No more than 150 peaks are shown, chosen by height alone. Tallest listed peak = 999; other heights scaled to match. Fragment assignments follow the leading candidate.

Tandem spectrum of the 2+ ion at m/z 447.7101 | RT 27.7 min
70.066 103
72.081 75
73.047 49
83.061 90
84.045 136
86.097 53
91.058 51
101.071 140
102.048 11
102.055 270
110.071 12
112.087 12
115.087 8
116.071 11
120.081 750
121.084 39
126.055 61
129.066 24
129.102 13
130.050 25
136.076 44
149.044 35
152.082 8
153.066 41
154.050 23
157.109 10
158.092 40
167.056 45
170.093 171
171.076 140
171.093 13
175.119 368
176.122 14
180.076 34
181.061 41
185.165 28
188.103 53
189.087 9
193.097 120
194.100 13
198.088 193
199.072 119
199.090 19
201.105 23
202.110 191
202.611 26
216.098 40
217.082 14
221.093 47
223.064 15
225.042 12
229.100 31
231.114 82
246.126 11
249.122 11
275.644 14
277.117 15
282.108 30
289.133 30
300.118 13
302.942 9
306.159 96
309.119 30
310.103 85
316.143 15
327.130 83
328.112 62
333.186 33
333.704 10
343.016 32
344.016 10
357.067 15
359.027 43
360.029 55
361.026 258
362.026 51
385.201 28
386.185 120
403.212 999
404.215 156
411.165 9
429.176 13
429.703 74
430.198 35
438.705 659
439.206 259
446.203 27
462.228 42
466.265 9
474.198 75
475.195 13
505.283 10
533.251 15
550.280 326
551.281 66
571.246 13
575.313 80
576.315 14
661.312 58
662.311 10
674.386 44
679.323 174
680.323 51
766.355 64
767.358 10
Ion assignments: 175.119 (y1); 306.159 (y2); 403.212 (y3); 550.280 (y4); 275.644 (y4^2); 679.323 (y5); 766.355 (y6); 216.098 (b2); 157.109 (y1-H2O); 158.092 (y1-NH3); 289.133 (y2-NH3); 385.201 (y3-H2O); 386.185 (y3-NH3); 533.251 (y4-NH3); 661.312 (y5-H2O); 198.088 (b2-H2O); 199.072 (b2-NH3); 327.130 (b3-H2O); 328.112 (b3-NH3); 474.198 (b4-H2O); 571.246 (b5-H2O); 101.071 (a1); 188.103 (a2); 438.705 (p-H2O^2); 189.087 (internal-SE-CO); 201.105 (internal-PM-CO); 217.082 (internal-SE); 229.100 (internal-PM); 249.122 (internal-EF-CO); 277.117 (internal-EF); 70.066 (immonium P); 84.045 (immonium E-H2O); 102.055 (immonium E); 112.087 (immonium R-NH3); 120.081 (immonium F); 121.084 (immonium F+i); 176.122 (y1+i); 199.090 (b2-H2O+i); 404.215 (y3+i); 439.206 (p-H2O^2+i); 551.281 (y4+i); 662.311 (y5-H2O+i); 680.323 (y5+i); 767.358 (y6+i)
Best match: QSEFPMR, firm, 99%
Modified residues: none
Formula: C38H59N11O12S
Calculated mass: 893.4065 Da
Precursor mass error: -1.0 ppm
Backbone bonds with an ion: 6 of 6
Precursor neutral mass: 893.406 Da

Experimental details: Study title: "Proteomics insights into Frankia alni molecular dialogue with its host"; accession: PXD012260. Derived from Frankia alni ACN14a. Recorded for this sample: strain: ACN14a. The protein sample was treated with trypsin for digestion. Spectrometer: Q Exactive.